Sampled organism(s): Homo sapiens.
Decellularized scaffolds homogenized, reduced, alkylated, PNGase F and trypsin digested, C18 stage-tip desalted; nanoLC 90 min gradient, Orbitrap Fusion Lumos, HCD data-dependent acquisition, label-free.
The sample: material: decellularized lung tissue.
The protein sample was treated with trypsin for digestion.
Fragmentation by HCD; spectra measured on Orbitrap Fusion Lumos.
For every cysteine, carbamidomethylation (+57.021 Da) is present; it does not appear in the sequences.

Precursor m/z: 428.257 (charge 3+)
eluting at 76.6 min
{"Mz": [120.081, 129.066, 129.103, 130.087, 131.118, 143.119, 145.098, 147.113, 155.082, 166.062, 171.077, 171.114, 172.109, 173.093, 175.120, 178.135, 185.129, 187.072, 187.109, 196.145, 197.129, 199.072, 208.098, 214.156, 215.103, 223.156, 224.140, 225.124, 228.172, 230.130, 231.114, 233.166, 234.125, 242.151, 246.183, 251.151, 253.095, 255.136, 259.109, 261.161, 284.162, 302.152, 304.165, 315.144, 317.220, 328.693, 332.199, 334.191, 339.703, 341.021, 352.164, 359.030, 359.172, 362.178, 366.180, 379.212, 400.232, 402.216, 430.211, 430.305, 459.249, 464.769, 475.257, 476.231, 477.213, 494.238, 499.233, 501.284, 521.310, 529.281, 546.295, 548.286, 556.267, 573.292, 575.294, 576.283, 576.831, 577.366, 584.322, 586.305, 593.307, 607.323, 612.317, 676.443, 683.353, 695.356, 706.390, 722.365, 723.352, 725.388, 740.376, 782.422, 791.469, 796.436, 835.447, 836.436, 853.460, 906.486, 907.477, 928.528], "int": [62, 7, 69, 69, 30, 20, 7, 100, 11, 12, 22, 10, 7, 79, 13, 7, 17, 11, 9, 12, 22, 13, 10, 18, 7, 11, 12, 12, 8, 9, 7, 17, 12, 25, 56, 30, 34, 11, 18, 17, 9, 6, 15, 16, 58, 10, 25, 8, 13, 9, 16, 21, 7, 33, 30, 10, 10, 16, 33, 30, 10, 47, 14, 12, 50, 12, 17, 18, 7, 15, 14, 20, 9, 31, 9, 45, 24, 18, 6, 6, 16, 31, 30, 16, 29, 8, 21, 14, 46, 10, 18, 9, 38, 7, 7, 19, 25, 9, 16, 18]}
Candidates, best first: {"LQLHDVFIAVK": "99%"}
Molecular formula: C61H99N15O15
Calculated mass: 1281.7445 Da
Explained intensity: 44%
Backbone bonds with an ion: 9 of 10
Ion assignments:
mz,ion
147.113,y1+
246.183,y2+
317.220,y3+
430.305,y4+
676.443,y6+
791.469,y7+
928.528,y8+
464.769,y8++
521.310,y9++
242.151,b2+
607.323,b5+
304.165,b5++
706.390,b6+
853.460,b7+
129.103,y1-H2O+
130.087,y1-NH3+
228.172,y2-H2O+
576.831,y10-NH3++
224.140,b2-H2O+
225.124,b2-NH3+
835.447,b7-H2O+
836.436,b7-NH3+
214.156,a2+
332.199,internal FIA
352.164,internal HDV
366.180,internal LHD
379.212,internal QLH
475.257,internal DVFI
494.238,internal QLHD
499.233,internal HDVF
120.081,F immonium